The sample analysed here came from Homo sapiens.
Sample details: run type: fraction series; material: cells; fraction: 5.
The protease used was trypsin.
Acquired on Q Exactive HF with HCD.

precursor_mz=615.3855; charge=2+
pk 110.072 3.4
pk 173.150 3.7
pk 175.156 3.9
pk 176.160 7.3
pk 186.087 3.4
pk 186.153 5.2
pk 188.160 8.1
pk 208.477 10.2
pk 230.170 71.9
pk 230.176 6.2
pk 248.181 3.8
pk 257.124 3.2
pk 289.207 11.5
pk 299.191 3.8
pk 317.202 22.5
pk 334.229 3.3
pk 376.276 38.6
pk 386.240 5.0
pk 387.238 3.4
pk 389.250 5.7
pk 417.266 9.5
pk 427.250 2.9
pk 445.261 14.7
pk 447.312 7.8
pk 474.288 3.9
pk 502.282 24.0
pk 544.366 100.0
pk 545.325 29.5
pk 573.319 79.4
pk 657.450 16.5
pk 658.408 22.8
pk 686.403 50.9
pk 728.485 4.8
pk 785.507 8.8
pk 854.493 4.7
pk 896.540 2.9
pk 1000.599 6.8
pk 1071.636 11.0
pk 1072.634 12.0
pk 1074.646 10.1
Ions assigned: 376.276 (y1), 447.312 (y2), 544.366 (y3), 657.450 (y4), 728.485 (y5), 785.507 (y6), 317.202 (b1), 445.261 (b2), 502.282 (b3), 573.319 (b4), 686.403 (b5), 854.493 (b7), 896.540 (y7-17), 427.250 (b2-18), 289.207 (a1), 417.266 (a2), 474.288 (a3), 545.325 (a4), 658.408 (a5), 186.087 (internal QG), 257.124 (internal QGA), 230.170 (tag ion)
Best candidate: (tmt)-SQGALPAK(tmt) (prob. 0.99)
Mods: a TMT 6/10/11-plex tag on the N-terminus and a TMT 6/10/11-plex tag on K8
Monoisotopic mass: 1228.7545 Da
Error: +1.6 ppm
Backbone bonds with an ion: 7 of 7
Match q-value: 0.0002
Protein's organism: Homo sapiens
Neutral mass: 1228.756 Da
Stretches of unproven order: none